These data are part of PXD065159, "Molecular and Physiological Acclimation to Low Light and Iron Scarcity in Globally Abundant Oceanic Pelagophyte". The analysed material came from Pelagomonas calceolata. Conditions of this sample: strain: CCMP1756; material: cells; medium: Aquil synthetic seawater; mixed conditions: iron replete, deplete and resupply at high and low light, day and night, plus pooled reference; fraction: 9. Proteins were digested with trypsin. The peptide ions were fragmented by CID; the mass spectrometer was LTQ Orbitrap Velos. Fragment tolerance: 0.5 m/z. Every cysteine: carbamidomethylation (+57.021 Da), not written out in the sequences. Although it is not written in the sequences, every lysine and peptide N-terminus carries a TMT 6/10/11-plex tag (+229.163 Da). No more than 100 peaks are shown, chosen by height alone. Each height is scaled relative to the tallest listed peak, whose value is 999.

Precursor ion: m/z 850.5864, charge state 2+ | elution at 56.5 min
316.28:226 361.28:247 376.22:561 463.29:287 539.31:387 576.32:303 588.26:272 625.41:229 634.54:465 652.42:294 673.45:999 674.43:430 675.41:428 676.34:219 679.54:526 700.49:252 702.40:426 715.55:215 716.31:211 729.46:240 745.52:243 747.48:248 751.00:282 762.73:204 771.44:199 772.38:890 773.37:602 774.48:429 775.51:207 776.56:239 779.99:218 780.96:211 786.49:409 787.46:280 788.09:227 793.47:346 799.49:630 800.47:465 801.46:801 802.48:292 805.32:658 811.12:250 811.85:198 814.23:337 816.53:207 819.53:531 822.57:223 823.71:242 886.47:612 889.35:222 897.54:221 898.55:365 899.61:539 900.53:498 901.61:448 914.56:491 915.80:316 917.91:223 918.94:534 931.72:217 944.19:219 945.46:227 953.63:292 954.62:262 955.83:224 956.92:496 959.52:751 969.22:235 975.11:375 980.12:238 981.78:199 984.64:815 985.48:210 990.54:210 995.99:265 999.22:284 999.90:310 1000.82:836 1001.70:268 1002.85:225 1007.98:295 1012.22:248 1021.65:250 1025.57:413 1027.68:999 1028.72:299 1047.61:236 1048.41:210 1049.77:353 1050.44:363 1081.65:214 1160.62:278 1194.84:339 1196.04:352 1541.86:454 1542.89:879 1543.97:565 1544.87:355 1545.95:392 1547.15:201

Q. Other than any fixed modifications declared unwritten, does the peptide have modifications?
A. No, nothing to report.

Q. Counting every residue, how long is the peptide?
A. Length: 9 residues.

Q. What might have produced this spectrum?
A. LKTLLPLSK (99%)

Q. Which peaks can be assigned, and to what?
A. y(1) (376.22), y(2) (463.29), y(3) (576.32), y(4) (673.45), y(4) iso1 (674.43), y(8)++ (679.54), b(2) (700.49), y(5) (786.49), b(3) (801.46), b(3) iso1 (802.48), b(4)-NH3 (897.54), y(6) (899.61), b(4) (914.56), b(5) (1027.68), b(5) iso1 (1028.72)

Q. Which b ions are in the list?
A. b2, b3, b4 and b5.

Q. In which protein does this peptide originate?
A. ATP synthase gamma chain, chloroplastic (PECAL_2P14720, A0A8J2SDI0), residues 216 to 224.

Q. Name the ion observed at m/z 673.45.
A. m/z 673.45: y(4), the last 4 residues (PLSK), charge 1+.

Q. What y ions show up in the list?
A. y1, y2, y3, y4, y5, y6 and y8.